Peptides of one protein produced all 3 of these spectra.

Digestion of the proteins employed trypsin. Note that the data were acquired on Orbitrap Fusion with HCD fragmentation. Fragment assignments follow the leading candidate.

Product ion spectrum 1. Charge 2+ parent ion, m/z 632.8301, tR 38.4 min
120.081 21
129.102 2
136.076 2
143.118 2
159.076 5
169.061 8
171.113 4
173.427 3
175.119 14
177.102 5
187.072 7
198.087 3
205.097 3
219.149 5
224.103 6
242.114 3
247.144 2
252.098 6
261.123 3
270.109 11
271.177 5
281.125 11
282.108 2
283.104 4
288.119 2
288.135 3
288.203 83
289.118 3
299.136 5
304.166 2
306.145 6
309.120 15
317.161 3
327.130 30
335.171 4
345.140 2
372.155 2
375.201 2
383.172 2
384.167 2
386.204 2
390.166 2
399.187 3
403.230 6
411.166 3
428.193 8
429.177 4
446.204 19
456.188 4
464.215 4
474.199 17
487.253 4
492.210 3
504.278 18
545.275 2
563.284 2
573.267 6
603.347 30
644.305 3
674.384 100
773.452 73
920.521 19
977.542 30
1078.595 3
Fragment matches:
- imm(F), 120.08
- int(VA-CO), 143.12
- a2+, 159.08
- b2-H2O+, 169.06
- int(VA), 171.11
- y1+, 175.12
- int(GF-CO), 177.10
- b2+, 187.07
- int(GF), 205.10
- int(FV-CO), 219.15
- int(FV), 247.14
- b3-H2O+, 270.11
- y2-NH3+, 271.18
- b3+, 288.12
- int(TGF-H2O), 288.14
- y2+, 288.20
- int(GFV), 304.17
- int(TGF), 306.15
- b4-H2O+, 327.13
- b4+, 345.14
- int(GFVA), 375.20
- y3-NH3+, 386.20
- y3+, 403.23
- a5+, 464.22
- b5-H2O+, 474.20
- y4-NH3+, 487.25
- b5+, 492.21
- y4+, 504.28
- b6-H2O+, 573.27
- y5+, 603.35
- b7-H2O+, 644.31
- y6+, 674.38
- y7+, 773.45
- y8+, 920.52
- y9+, 977.54
- y10+, 1078.60
Match: EGTGFVAVTDLR (confident, 99%)

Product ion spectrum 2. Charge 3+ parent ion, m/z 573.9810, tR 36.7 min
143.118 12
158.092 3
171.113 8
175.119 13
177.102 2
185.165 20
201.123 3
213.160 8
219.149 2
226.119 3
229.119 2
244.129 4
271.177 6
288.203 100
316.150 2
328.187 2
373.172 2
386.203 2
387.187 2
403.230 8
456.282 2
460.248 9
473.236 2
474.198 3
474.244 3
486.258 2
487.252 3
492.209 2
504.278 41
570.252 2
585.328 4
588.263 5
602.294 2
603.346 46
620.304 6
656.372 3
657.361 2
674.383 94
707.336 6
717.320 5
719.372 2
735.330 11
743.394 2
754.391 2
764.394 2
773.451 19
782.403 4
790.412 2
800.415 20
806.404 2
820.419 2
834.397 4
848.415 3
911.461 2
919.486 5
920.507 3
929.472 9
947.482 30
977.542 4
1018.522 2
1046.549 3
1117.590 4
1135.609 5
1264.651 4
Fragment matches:
- int(VA-CO), 143.12
- y1-NH3+, 158.09
- int(VA), 171.11
- y1+, 175.12
- a2+, 185.17
- int(VT), 201.12
- b2+, 213.16
- int(LD), 229.12
- y4-NH3++, 244.13
- y2-NH3+, 271.18
- y2+, 288.20
- int(VTD), 316.15
- b3+, 328.19
- int(DKE), 373.17
- y3-NH3+, 386.20
- int(AVTD), 387.19
- y3+, 403.23
- b4+, 456.28
- b9++, 474.24
- int(LDKE), 486.26
- y4-NH3+, 487.25
- y4+, 504.28
- b5+, 585.33
- y5+, 603.35
- y6-H2O+, 656.37
- y6-NH3+, 657.36
- y6+, 674.38
- b7+, 743.39
- y14++, 754.39
- y7+, 773.45
- b8-H2O+, 782.40
- b8+, 800.42
- a9+, 919.49
- b9-H2O+, 929.47
- b9+, 947.48
- y9+, 977.54
- b10+, 1046.55
- b11+, 1117.59
- y11+, 1135.61
- y12+, 1264.65
Match: VLDKEGTGFVAVTDLR (confident, 99%)

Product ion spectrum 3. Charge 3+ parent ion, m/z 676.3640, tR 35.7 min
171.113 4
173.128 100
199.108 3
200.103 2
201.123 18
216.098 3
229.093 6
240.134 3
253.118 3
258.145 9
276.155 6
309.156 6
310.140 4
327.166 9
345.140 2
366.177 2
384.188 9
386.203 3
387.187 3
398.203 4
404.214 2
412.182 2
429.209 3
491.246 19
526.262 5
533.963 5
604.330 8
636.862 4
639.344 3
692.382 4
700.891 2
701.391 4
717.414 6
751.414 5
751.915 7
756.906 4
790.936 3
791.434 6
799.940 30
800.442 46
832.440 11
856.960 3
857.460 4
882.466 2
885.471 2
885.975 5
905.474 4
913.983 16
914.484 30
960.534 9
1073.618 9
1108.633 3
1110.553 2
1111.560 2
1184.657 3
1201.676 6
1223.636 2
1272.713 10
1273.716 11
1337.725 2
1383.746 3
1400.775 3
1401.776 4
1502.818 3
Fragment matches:
- int(LG), 171.11
- a2+, 173.13
- int(PT), 199.11
- int(QA), 200.10
- b2+, 201.12
- int(SQ), 216.10
- int(GGN), 229.09
- b3-H2O+, 240.13
- b3+, 258.15
- y2+, 276.16
- int(PTQ-H2O), 309.16
- int(PTQ), 327.17
- int(SQE), 345.14
- y3-H2O+, 386.20
- y3-NH3+, 387.19
- int(PTQA), 398.20
- y3+, 404.21
- b5-NH3+, 412.18
- b5+, 429.21
- y4+, 491.25
- b6+, 526.26
- y5+, 604.33
- y11++, 636.86
- int(PTQAQL), 639.34
- y12-NH3++, 692.38
- y12++, 700.89
- y12++ isotope, 701.39
- y6+, 717.41
- y13++, 751.41
- y13++ isotope, 751.92
- y14-H2O++, 790.94
- y14-NH3++, 791.43
- y14++, 799.94
- y14++ isotope, 800.44
- y7+, 832.44
- y15++, 856.96
- y15++ isotope, 857.46
- y16++, 885.47
- y16++ isotope, 885.98
- y17-NH3++, 905.47
- y17++, 913.98
- y17++ isotope, 914.48
- y8+, 960.53
- y9+, 1073.62
- y10-NH3+, 1184.66
- y10+, 1201.68
- y11+, 1272.71
- y11+ isotope, 1273.72
- y12-NH3+, 1383.75
- y12+, 1400.78
- y12+ isotope, 1401.78
Match: SLGGNPTQAQLKDIISQEK (confident, 99%)

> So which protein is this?
EF-hand domain-containing protein (BVRB_3g055710, A0A0J8CV90, Beta vulgaris).

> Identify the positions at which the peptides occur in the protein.
SLGGNPTQAQLKDIISQEK (39-57), VLDKEGTGFVAVTDLR (90-105), EGTGFVAVTDLR (94-105).

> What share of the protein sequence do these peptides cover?
Coverage by residue: 35 of 147 (24%).